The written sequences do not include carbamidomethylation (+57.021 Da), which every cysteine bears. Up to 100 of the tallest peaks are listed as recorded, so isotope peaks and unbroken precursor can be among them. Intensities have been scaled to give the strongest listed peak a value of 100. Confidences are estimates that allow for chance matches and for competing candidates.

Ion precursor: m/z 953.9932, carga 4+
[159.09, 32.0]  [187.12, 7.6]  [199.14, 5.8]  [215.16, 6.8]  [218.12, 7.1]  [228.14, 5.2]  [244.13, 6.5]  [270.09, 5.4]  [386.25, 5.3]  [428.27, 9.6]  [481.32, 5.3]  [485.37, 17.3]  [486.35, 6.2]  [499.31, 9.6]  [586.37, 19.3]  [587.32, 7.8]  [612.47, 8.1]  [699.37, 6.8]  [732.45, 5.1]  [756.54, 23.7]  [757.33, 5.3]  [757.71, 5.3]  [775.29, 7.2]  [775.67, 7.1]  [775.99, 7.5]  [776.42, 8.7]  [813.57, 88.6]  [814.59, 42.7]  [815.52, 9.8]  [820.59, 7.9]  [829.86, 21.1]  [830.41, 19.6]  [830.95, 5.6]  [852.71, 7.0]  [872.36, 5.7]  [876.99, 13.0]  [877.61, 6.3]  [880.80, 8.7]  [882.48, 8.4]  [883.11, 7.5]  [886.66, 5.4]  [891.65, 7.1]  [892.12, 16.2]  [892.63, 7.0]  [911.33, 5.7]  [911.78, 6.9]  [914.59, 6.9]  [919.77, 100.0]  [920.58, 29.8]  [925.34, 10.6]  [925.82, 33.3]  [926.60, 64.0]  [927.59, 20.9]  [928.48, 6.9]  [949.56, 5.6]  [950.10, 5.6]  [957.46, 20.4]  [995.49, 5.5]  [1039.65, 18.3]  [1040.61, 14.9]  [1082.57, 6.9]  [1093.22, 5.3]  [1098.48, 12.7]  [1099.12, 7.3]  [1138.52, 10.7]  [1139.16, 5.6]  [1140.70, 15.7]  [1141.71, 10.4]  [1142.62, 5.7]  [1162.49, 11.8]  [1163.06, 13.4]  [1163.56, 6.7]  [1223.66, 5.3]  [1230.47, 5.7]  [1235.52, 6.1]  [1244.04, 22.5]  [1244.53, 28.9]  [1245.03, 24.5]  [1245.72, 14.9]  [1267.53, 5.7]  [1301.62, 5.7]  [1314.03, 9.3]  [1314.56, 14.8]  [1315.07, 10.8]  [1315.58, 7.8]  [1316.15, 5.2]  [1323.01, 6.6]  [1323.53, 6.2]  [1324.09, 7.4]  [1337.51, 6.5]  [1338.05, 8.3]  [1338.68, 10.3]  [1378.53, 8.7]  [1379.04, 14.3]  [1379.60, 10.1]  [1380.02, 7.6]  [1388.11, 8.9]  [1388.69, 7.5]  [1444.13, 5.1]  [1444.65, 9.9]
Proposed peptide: AADKLIQNLDANHDGRISFDEYWTLIGGITGPIAK
ID confidence: 99%
PTMs: none
Monoisotopic mass: 3811.9533 Da
Intensity explained: 44%
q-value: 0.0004
Taxon: Homo sapiens
Neutral mass: 3811.944 Da
Ions assigned: imm. W (159.09), y2 (218.12), b4 (386.25), y4 (428.27), b5-H2O (481.32), y5 (485.37), y5 isotope (486.35), b5 (499.31), y6 (586.37), y6 isotope (587.32), b6 (612.47), y7 (699.37), y8 (756.54), y9 (813.57), y9 isotope (814.59), b22+++ (829.86), b23+++ (892.12), b24+++ (925.82), y10 (926.60), y10 isotope (927.59), y11 (1039.65), b10 (1082.57), b20++ (1098.48), y12 (1140.70), y12 isotope (1141.71), b21++ (1163.06), b22++ (1244.53), b24++ (1388.11), b25++ (1444.65)

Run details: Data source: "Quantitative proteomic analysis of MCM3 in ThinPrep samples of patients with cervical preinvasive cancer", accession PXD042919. The specimen is from Homo sapiens. Experimental condition: material: cervical cytology cells (ThinPrep liquid-based sample); method: Orbitrap Fusion, DDA. Proteolytic enzyme: trypsin. Low-resolution MS/MS; allow 0.5 m/z on fragment masses.